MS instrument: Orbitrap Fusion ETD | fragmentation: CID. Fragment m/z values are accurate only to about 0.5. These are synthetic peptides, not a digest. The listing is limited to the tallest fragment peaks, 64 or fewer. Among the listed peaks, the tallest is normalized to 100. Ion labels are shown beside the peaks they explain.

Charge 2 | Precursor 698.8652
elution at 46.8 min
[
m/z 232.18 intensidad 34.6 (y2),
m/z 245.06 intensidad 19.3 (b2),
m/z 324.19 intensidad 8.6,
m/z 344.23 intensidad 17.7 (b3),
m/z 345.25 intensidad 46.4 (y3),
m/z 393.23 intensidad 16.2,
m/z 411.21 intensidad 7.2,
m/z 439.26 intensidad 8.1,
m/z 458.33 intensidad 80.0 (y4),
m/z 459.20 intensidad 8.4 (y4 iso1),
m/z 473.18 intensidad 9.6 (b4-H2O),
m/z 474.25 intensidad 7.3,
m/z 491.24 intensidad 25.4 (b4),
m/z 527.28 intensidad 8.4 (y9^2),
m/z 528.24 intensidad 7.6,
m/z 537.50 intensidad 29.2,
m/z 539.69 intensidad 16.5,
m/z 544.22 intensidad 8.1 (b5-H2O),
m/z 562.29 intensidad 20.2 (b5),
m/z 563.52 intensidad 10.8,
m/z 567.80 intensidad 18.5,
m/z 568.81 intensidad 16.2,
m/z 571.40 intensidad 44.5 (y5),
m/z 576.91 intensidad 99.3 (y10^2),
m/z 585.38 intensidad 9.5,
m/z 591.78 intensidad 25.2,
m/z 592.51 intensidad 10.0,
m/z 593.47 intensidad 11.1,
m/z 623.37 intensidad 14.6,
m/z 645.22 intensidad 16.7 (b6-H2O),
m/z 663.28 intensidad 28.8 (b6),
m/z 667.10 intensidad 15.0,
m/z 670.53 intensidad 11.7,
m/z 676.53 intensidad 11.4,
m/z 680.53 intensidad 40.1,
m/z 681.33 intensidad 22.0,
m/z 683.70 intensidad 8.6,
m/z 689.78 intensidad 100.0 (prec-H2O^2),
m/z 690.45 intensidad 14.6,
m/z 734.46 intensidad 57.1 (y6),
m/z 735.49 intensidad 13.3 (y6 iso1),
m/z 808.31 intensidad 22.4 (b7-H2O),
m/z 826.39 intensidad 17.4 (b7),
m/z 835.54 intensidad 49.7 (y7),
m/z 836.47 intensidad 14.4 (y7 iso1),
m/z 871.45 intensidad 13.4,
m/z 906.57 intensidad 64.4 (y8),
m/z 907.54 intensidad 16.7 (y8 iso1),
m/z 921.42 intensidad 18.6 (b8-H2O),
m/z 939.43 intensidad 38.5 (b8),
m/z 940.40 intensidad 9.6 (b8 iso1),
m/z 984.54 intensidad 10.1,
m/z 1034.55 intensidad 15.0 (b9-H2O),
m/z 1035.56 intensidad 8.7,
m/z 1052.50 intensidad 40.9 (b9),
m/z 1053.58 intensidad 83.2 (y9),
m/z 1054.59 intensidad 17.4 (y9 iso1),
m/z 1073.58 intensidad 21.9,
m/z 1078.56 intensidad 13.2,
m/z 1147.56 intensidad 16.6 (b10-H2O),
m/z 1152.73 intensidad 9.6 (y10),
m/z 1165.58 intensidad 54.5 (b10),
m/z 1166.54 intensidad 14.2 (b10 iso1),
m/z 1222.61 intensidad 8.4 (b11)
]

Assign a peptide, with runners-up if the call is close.
1. DEVM(ox)ATYILLGR - high

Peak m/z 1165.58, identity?
m/z 1165.58 = b10; the first 10 residues (DEVMATYILL), charge 1+.

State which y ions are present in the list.
y2, y3, y4, y5, y6, y7, y8, y9 and y10.